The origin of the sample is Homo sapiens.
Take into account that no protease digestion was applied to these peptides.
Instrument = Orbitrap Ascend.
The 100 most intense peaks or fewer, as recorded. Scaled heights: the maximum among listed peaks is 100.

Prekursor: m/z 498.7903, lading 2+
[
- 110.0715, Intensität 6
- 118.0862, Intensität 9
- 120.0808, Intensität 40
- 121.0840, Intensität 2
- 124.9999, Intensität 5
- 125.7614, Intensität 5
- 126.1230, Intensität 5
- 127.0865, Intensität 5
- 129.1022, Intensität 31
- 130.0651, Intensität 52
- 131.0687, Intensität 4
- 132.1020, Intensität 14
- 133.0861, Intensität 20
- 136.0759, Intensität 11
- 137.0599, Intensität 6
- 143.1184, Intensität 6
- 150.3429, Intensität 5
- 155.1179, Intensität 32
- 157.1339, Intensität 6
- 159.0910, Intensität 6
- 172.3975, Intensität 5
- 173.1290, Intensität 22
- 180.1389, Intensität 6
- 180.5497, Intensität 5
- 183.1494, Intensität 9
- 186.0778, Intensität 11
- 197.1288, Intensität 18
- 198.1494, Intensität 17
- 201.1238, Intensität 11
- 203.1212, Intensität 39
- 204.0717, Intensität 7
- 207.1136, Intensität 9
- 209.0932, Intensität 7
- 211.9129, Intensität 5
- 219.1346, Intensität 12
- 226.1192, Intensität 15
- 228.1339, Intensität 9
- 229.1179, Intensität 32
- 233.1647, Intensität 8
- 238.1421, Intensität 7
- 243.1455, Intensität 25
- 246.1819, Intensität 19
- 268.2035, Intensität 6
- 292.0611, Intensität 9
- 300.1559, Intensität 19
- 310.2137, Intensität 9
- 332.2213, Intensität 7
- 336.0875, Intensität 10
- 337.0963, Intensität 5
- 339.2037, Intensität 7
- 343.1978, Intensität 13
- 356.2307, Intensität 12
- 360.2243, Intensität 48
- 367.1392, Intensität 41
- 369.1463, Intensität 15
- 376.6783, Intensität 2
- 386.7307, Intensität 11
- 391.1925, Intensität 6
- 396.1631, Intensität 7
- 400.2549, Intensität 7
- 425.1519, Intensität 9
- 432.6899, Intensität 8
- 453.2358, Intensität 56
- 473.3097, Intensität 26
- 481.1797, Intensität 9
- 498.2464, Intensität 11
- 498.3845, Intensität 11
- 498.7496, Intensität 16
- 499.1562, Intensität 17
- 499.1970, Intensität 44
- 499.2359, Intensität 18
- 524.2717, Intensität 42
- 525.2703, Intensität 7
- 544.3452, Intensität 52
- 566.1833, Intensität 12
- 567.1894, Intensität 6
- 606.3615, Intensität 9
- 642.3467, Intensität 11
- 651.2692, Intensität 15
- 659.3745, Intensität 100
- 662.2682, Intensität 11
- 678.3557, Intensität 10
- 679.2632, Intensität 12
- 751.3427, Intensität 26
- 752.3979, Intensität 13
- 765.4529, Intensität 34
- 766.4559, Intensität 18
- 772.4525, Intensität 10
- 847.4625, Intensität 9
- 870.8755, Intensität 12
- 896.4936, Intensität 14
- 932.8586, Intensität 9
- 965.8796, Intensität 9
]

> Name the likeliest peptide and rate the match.
* (pyro)-QIIDAINKV, 99%

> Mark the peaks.
118.0862: y1 | 197.1288: a2 | 207.1136: b2-18 | 246.1819: y2 | 300.1559: internal IDA | 310.2137: a3 | 343.1978: y3-17 | 356.2307: internal INK | 360.2243: y3 | 386.7307: y7^2+ | 453.2358: b4 | 473.3097: y4 | 524.2717: b5 | 525.2703: b5 13C | 544.3452: y5 | 642.3467: y6-17 | 659.3745: y6 | 772.4525: y7

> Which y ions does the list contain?
y1, y2, y3, y4, y5, y6 and y7.

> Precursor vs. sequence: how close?
Calculated m/z: 498.7898; error: +0.9 ppm.

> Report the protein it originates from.
Collagen alpha-3(VI) chain (COL6A3, P12111), residues 1701 to 1709.